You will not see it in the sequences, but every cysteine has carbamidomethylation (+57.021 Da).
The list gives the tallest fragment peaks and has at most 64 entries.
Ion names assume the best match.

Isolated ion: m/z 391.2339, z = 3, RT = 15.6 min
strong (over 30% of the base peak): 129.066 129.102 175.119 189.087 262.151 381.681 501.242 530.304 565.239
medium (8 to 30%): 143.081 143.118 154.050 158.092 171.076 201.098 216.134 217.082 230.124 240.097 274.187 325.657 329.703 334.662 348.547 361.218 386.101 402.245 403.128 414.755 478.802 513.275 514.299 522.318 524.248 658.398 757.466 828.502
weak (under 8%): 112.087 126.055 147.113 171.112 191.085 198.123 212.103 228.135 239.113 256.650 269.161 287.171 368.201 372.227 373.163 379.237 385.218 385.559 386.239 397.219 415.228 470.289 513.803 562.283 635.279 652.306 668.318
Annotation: {"y1": 175.119, "y2": 274.187, "y3": 402.245, "y4": 530.304, "y5": 658.398, "y5^2": 329.703, "y6": 757.466, "y6^2": 379.237, "y7": 828.502, "y7^2": 414.755, "y8^2": 478.802, "y9^2": 522.318, "y9^3": 348.547, "y10^3": 372.227, "b2": 129.066, "b5": 415.228, "b6": 514.299, "y1-NH3": 158.092, "y3-NH3": 385.218, "y4-NH3": 513.275, "y8-NH3^2": 470.289, "y9-NH3^2": 513.803, "b5-H2O": 397.219, "prec-NH3^3": 385.559, "ASK-H2O internal": 269.161, "ASK internal": 287.171, "SKAV internal": 386.239, "imm(R-NH3)": 112.087}
What it could be: {"GASKAVKQQVR": "very strong, 99%"}
PTMs: none | Molecular formula: C49H90N18O15 | Error: -2.9 ppm | Bond coverage: 10 of 10 | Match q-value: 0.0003 | Observed mass: 1170.680 Da

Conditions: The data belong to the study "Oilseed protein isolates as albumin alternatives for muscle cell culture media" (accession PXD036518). The sample: organism: Brassica napus; material: rapeseed protein isolate; extract: alkaline extraction, acid precipitation, soluble at pH 7.2, ultrafiltration 3 kDa. Digestion enzyme: trypsin. For these measurements the instrument was Orbitrap Exploris 480 and fragmentation was done by HCD.